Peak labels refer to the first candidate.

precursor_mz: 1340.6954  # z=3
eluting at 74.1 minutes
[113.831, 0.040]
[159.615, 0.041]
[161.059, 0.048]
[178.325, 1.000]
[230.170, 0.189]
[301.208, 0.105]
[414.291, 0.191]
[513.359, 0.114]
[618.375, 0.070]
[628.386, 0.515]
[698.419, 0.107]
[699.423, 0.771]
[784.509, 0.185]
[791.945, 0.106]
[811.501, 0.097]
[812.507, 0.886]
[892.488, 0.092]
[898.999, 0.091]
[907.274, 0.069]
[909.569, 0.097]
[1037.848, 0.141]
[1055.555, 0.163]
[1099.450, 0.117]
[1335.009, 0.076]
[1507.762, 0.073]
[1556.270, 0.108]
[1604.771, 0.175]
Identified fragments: [(230.170, "whole tag"), (301.208, "b1"), (414.291, "b2"), (513.359, "b3"), (618.375, "y3"), (628.386, "b4"), (699.423, "b5"), (784.509, "a6"), (791.945, "y8++"), (812.507, "b6"), (892.488, "y5"), (898.999, "y10++"), (909.569, "b7"), (1055.555, "y13++"), (1335.009, "precursor-NH3+++"), (1507.762, "y21++"), (1556.270, "y22++"), (1604.771, "y23++")]
Proposed peptide: (tmt)-AIVDALPPPC(cam)ESAC(cam)TVPTDVDK(tmt)WFHHQK(tmt)N [0.90]
Molecular formula: C171[13C]12H282N43[15N]3O51S2 | Protein match: Inorganic pyrophosphatase (PPA1, Q15181) | Organism: Homo sapiens | Precursor neutral mass: 4019.064 Da | Stretches of unproven order: P9-V16, P17-D19, V20-D21, K22-F24, Q27-N29

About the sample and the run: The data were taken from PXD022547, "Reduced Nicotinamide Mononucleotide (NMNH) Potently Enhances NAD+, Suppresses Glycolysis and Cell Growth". The sample was taken from Homo sapiens. Sample details: material: cultured cells. Protease: trypsin. The instrument was Orbitrap Fusion Lumos, and the fragmentation method was HCD.